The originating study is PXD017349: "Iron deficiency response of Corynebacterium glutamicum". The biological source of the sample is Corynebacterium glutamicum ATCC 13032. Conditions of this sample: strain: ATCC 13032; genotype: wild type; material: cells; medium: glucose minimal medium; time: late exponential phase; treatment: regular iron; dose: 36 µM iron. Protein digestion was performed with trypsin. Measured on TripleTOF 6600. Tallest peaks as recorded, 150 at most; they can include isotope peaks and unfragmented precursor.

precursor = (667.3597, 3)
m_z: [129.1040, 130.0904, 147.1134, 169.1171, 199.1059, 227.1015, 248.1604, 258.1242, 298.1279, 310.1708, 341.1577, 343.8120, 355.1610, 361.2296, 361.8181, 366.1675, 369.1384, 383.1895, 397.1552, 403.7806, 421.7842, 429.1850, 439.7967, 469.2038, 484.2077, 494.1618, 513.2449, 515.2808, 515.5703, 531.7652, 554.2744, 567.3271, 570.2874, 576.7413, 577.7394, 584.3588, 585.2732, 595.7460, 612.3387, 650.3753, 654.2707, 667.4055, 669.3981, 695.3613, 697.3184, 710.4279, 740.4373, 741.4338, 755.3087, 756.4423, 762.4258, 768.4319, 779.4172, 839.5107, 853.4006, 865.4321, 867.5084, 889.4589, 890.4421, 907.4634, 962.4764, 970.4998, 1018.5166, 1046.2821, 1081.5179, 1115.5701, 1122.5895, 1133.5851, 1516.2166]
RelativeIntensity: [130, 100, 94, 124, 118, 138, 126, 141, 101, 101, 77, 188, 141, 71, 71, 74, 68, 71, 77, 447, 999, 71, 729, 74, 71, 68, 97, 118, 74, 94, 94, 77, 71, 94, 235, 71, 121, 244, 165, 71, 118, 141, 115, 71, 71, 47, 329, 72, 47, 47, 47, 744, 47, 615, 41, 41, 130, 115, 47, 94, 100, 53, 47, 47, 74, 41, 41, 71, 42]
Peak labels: 768.43 [b8], 839.51 [a9], 612.34 [b6], 129.10 [y1-H2O], 867.51 [b9], 248.16 [y2], 889.46 [y8-H2O], 147.11 [y1], 907.46 [y8], 1133.59 [y10], 650.38 [y6], 1018.52 [y9-H2O], 779.42 [y7], 890.44 [y8-NH3], 1115.57 [y10-H2O]
Proposed peptide: AVRDAVVGVPEQETSTLTK
Probability correct: 0.90
Close rivals: -
PTMs: none | Molecular formula: C85H146N24O31 | Calculated mass: 1999.0586 Da | Cleavages seen: 8 of 18 | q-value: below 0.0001 | Measured neutral mass: 1999.057 Da